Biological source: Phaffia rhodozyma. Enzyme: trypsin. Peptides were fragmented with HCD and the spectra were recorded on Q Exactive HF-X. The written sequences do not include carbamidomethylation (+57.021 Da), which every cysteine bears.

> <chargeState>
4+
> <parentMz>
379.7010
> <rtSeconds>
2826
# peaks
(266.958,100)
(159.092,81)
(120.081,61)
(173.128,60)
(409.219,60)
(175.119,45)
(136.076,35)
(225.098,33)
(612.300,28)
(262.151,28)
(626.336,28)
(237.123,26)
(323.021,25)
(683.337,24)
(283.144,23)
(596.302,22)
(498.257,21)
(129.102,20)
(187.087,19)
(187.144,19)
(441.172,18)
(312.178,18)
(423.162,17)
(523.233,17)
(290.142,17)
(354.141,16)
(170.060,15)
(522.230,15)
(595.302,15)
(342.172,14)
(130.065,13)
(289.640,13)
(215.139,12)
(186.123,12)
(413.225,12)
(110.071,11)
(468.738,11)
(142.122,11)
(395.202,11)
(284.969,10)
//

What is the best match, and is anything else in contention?
ITYK[GG]NVANWHR
Est. probability: 0.99
Competing matches: none

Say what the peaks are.
159.092 (Imm-W), 175.119 (y1+), 136.076 (Imm-Y), 612.300 (y4+), 683.337 (y5+), 498.257 (y3+), 187.144 (a2+), 312.178 (y2+), 342.172 (y5++), 215.139 (b2+), 110.071 (Imm-H)

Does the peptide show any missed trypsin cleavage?
None.

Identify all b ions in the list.
b2.

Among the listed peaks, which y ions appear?
y1, y2, y3, y4 and y5.